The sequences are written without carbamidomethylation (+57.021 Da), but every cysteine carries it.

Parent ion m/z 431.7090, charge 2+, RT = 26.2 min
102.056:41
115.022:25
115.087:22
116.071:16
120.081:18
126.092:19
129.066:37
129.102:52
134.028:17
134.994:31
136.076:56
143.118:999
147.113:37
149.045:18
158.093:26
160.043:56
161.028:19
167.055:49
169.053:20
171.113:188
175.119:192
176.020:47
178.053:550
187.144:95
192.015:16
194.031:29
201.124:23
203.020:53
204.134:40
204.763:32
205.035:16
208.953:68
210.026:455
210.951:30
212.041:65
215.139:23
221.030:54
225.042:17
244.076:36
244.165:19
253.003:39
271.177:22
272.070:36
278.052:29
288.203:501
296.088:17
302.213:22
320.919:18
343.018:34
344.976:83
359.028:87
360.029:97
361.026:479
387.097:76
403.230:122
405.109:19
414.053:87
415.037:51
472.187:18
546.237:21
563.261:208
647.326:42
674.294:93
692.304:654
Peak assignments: 175.119 y(1); 288.203 y(2); 403.230 y(3); 563.261 y(4); 692.304 y(5); 171.113 b(2); 158.093 y(1)-NH3; 271.177 y(2)-NH3; 546.237 y(4)-NH3; 674.294 y(5)-H2O; 143.118 a(2); 387.097 internal-ECD-H2O; 405.109 internal-ECD; 102.056 Imm-E
Top candidate: GIECDIR (firm, 99%)
Monoisotopic mass: 861.4015 Da
Precursor mass error: +2.3 ppm
Matched intensity: 49%
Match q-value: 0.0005
Source protein: Proliferation marker protein Ki-67 (MKI67, P46013)
Location: 32-38
Protein's organism: Homo sapiens
Order taken from the database: G1-I2

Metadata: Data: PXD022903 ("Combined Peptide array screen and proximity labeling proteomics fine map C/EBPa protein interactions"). The sample was sourced from Homo sapiens. The study maps protein interactions of the transcription factor C/EBPα in myeloid cells, combining peptide array pulldowns (PRISMA) with BioID proximity labeling. In BioID, NB4 cells expressing doxycycline-inducible C/EBPα fused to the BirA* biotin ligase (isoforms p42, p30, and an arginine-to-leucine mutant of p30) are compared with cells expressing the ligase only or with non-induced cells. Recorded for this sample: strain: NB4; material: cells; extract: neutravidin pulldown of biotinylated proteins; method: BioID, label-free DDA, Q Exactive HF-X. Peptides were produced with trypsin as the protease. The spectra were recorded with HCD fragmentation.